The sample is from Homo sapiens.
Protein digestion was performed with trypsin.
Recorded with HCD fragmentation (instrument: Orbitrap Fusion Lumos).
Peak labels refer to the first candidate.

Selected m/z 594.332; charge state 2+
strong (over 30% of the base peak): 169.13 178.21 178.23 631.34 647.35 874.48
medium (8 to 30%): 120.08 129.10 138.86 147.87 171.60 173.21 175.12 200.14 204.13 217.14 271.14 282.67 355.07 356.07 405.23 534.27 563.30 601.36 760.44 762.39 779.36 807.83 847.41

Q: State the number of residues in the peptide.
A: Peptide length = 9 residues.

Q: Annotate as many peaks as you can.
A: {"y1": 175.12, "y3": 405.23, "y4": 534.27, "y5": 647.35, "y6": 760.44, "y7": 874.48}

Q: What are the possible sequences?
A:
1. AK(gg)NLIEVMR (prob. 99%)

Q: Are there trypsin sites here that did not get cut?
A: None.

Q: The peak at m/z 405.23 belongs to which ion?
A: The ion y3 accounts for m/z 405.23: the last 3 residues (VMR), charge 1+.